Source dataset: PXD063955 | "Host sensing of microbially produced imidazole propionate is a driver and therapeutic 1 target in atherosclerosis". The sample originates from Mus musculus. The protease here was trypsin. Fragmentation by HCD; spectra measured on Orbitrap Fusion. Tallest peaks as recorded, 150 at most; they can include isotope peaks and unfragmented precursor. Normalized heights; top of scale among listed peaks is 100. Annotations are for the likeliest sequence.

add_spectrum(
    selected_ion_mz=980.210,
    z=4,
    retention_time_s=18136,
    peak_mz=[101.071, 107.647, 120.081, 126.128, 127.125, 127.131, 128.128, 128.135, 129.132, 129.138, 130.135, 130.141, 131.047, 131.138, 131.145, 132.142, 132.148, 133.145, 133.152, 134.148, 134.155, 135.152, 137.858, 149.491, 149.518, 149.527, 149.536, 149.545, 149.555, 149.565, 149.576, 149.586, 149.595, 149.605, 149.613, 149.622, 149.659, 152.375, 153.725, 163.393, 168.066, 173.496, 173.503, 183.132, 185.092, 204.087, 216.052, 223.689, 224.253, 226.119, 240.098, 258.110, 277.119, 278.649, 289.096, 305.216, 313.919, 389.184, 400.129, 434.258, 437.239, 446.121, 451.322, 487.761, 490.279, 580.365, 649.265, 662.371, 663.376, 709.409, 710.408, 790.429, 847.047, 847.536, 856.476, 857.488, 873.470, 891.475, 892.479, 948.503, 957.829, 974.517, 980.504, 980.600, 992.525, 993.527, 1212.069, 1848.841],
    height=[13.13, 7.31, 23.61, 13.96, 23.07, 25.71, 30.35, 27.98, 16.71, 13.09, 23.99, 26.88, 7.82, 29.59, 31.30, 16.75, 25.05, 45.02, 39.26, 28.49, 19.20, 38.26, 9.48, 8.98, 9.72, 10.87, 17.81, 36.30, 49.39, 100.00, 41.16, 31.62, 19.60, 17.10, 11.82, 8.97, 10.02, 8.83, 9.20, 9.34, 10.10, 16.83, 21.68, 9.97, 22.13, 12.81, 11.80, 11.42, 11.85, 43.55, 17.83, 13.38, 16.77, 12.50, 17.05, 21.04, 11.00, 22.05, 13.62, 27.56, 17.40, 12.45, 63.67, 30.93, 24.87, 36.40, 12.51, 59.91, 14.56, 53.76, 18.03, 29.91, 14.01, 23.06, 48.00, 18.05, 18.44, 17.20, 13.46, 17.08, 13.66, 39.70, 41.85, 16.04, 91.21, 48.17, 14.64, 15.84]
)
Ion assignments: y1 +K[TMTpro] at 451.322, y2 +E at 580.365, y3 +E at 709.409, y4 +F at 856.476, b1 +[TMTpro]-E at 434.258, b3 +LD at 662.371, b4 +Q at 790.429, b5 +T at 891.475, b6 +T at 992.525, b5-H2O at 873.470, b6-H2O at 974.517, internal PQY at 389.184, internal PQYME at 649.265, Imm-Q at 101.071, Imm-F at 120.081, tag ion at 305.216, tag reporter at 126.128, tag reporter at 127.125, tag reporter at 127.131, tag reporter at 128.128, tag reporter at 128.135, tag reporter at 129.132, tag reporter at 129.138, tag reporter at 130.135, tag reporter at 130.141, tag reporter at 131.138, tag reporter at 131.145, tag reporter at 132.142, tag reporter at 132.148, tag reporter at 133.145, tag reporter at 133.152, tag reporter at 134.148, tag reporter at 134.155, tag reporter at 135.152, b3 isotope at 663.376, y3 isotope at 710.408, b5 isotope at 892.479, b6 isotope at 993.527
Peptide call: [TMTpro]-ELDQTTPQYMENMEQVFEQC[Carbamidomethyl]QQFEEK[TMTpro]
How sure: probable, 90%
Also possible: none
Modifications: a TMTpro tag on the N-terminus, carbamidomethylation on C20 and a TMTpro tag on K26
Molecular formula: C156[13C]14H259N37[15N]4O58S3
Explained intensity: 54%
Protein match: Protein kinase C and casein kinase substrate in neurons protein 2 (Pacsin2, Q9WVE8)
Neutral mass: 3916.811 Da